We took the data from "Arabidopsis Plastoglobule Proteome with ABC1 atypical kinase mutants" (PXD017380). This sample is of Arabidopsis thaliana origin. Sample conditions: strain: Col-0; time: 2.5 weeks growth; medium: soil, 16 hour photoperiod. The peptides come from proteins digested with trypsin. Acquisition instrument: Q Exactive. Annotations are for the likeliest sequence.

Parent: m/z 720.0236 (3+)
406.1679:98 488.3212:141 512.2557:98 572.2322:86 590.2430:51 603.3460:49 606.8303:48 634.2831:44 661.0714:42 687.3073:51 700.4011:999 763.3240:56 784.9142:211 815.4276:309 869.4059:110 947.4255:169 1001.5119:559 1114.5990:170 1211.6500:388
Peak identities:
ion	m/z
y4	488.3212
y5	603.3460
y6	700.4011
y7	815.4276
y8	1001.5119
y9	1114.5990
y10	1211.6500
y13^2	784.9142
b3	406.1679
b5	590.2430
b6	687.3073
b8	947.4255
b5-18	572.2322
int(PLWD)	512.2557
Candidate: FEEPSPPYPLWDPDSLIR
Est. probability: 0.99
Lower-ranked matches: none close
Modifications: none
Monoisotopic mass: 2157.0419 Da
Intensity explained: 92%
Cleavages seen: 10 of 17
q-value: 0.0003